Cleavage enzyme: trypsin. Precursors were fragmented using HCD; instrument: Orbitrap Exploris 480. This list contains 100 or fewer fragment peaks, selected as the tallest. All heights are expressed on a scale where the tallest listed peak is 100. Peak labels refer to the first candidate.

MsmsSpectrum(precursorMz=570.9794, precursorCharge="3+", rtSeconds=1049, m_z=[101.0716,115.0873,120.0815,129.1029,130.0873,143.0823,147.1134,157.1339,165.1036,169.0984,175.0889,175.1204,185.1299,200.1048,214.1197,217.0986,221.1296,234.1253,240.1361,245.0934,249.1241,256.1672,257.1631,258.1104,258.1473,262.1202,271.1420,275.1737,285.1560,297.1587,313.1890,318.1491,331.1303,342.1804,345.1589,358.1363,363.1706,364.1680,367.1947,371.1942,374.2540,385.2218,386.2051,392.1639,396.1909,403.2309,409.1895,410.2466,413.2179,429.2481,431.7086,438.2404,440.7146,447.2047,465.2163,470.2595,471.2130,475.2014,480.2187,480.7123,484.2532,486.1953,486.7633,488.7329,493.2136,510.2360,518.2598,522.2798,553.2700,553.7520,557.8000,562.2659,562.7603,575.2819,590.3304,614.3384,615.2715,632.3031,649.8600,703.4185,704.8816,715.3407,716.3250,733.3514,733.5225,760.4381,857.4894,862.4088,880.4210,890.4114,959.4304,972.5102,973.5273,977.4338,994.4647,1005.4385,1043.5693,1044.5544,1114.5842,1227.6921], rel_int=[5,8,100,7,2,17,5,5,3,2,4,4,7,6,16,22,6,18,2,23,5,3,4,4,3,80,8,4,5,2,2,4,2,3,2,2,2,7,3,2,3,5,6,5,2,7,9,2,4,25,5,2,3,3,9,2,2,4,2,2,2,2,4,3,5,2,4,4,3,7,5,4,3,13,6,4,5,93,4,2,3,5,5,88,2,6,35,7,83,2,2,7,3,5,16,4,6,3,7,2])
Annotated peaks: 175.1204: y1 | 374.2540: y3 | 590.3304: y5 | 703.4185: y6 | 760.4381: y7 | 857.4894: y8 | 429.2481: y8(2+) | 972.5102: y9 | 486.7633: y9(2+) | 1043.5693: y10 | 522.2798: y10(2+) | 1114.5842: y11 | 557.8000: y11(2+) | 1227.6921: y12 | 614.3384: y12(2+) | 649.8600: y13(2+) | 143.0823: b2 | 214.1197: b3 | 285.1560: b4 | 413.2179: b5 | 484.2532: b6 | 704.8816: y14-H2O(2+) | 396.1909: b5-NH3 | 115.0873: a2 | 257.1631: a4 | 385.2218: a5 | 101.0716: immonium Q
First choice: AAAAQALAADPGLTDAKR, probability 0.99
Elemental formula: C72H123N23O25; Calculated monoisotopic mass: 1709.9060 Da; Precursor error: +6.0 ppm; Explained intensity: 20%; Bonds covered: 14 of 17; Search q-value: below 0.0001; Neutral mass: 1709.916 Da
Likely interfering peptide: FNFTGGDQQK, charge 2, m/z 571.27; its peaks: 147.1134: y1 | 262.1202: b2 | 275.1737: y2 | 403.2309: y3 | 409.1895: b3 | 510.2360: b4 | 518.2598: y4 | 575.2819: y5 | 632.3031: y6 | 733.3514: y7 | 880.4210: y8 | 994.4647: y9